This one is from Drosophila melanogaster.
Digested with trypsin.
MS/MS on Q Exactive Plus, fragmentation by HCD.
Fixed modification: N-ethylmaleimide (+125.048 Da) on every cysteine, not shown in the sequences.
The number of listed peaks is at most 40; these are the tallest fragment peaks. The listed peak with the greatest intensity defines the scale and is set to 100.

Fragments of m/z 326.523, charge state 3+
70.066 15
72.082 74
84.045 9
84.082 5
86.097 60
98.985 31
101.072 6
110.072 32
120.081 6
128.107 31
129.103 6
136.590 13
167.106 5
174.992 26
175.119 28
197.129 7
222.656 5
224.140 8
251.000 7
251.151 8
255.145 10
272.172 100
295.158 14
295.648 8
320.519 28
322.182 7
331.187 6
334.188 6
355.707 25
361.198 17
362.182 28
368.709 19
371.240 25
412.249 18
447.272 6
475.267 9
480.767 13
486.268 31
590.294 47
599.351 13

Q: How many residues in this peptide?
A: The peptide is 8 residues long.

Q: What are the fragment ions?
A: 70.066 (imm P) | 72.082 (imm V) | 84.045 (imm Q-NH3) | 86.097 (imm L/I) | 101.072 (a1+) | 110.072 (imm H) | 136.590 (y2++) | 175.119 (y1+) | 197.129 (int(VP)) | 224.140 (b2-H2O+) | 251.151 (int(IH)) | 255.145 (y2-NH3+) | 272.172 (y2+) | 295.158 (b5-H2O++) | 295.648 (b5-NH3++) | 320.519 (p-H2O+++) | 361.198 (b3-H2O+) | 362.182 (b3-NH3+) | 368.709 (y6++) | 371.240 (y3+) | 475.267 (b4-NH3+) | 486.268 (y4+) | 590.294 (b5-NH3+) | 599.351 (y5+)

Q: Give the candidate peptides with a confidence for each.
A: QIHIDVPR
Confidence: 99%